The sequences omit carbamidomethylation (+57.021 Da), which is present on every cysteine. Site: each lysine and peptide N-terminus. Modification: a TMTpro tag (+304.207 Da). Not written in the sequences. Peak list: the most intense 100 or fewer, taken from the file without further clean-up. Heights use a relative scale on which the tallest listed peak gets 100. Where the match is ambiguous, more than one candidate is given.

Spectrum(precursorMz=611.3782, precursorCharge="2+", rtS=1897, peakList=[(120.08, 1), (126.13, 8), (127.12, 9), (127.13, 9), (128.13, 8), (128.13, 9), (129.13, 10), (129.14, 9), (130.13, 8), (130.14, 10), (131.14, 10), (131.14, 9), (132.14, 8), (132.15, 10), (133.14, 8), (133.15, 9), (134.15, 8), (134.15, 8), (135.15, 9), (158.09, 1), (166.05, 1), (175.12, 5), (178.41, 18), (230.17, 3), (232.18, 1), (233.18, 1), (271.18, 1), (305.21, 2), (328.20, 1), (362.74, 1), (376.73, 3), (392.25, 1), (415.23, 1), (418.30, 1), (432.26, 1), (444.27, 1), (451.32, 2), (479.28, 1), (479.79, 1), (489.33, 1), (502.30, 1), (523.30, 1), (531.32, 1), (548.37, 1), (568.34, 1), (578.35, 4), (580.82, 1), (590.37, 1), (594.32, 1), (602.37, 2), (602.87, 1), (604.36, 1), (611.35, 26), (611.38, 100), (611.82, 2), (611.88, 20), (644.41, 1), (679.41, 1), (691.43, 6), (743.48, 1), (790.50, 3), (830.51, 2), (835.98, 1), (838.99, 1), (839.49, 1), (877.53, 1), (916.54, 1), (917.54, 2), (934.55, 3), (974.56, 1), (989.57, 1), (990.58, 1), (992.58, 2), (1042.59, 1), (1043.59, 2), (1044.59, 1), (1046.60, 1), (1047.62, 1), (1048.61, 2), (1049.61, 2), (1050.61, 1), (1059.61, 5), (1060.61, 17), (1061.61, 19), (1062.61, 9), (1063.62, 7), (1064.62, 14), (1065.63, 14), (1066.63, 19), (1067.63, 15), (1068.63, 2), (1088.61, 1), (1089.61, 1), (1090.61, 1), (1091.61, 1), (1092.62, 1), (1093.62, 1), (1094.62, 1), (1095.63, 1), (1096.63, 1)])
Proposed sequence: SSVLVSGLR, 99%
Chemical formula: C47[13C]7H97N13[15N]2O16
Monoisotopic mass: 1220.7413 Da
Precursor error: +0.4 ppm
Share of listed intensity explained: 59%
Backbone bonds with an ion: 8 of 8
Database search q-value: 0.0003
Species: Homo sapiens
Cleavage: one end was not made by the enzyme
Residues the ladder does not order: none
Peak identities: reporter 126.13, reporter 127.12, reporter 127.13, reporter 128.13, reporter 128.13, reporter 129.13, reporter 129.14, reporter 130.13, reporter 130.14, reporter 131.14, reporter 131.14, reporter 132.14, reporter 132.15, reporter 133.14, reporter 133.15, reporter 134.15, reporter 134.15, reporter 135.15, y(1)-NH3+ 158.09, y(1)+ 175.12, y(2)-NH3+ 271.18, cleaved tag 305.21, y(3)-NH3+ 328.20, b(1)+ 392.25, y(4)-NH3+ 415.23, y(4)+ 432.26, b(2)+ 479.28, y(5)+ 531.32, b(3)+ 578.35, precursor-H2O++ 602.37, precursor-H2O++ isotope 602.87, precursor++ 611.38, precursor++ isotope 611.88, y(6)+ 644.41, b(4)+ 691.43, y(7)+ 743.48, b(5)+ 790.50, y(8)+ 830.51, b(6)+ 877.53, b(7)-H2O+ 916.54, b(7)+ 934.55

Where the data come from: This one is from Homo sapiens. The sample: strain: HCT116; material: cell lysate; extract: soluble fraction after 48-58 °C heat gradient; multiplexed treatments: water control, O-acetyl-ADP-ribose, ADP-ribose, nicotinamide, NAD, AMP (1 mM each). Proteins were cut into peptides with trypsin. How were the spectra acquired? On Orbitrap Fusion Lumos, using HCD.